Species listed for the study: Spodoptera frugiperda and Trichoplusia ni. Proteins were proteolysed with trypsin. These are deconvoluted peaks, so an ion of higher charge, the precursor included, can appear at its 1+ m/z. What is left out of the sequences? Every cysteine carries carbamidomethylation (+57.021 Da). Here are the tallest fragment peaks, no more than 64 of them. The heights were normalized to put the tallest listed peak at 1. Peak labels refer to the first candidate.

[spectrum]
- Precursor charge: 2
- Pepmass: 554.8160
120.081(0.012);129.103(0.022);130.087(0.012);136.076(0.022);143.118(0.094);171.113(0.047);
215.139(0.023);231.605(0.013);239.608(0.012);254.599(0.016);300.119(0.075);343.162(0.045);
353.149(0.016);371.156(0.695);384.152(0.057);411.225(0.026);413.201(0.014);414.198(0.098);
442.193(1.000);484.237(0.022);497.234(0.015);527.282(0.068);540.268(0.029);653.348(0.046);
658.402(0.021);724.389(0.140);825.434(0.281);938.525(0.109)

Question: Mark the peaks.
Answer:
- 411.225: y(3) +TYK
- 540.268: y(4) +E
- 653.348: y(5) +I
- 724.389: y(6) +A
- 825.434: y(7) +T
- 938.525: y(8) +I
- 171.113: b(2) +GI
- 129.103: y(1)-H2O
- 130.087: y(1)-NH3
- 143.118: a(2)
- 136.076: immonium Y

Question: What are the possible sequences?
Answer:
  GIITAIETYK | 0.99

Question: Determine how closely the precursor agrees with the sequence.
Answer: With a calculated m/z of 554.8161, the error comes to -0.1 ppm.

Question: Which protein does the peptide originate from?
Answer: ATP-citrate synthase (LOC113505697, A0A7E5WTZ2, Trichoplusia ni), residues 356 to 365.

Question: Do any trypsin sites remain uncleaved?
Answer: None.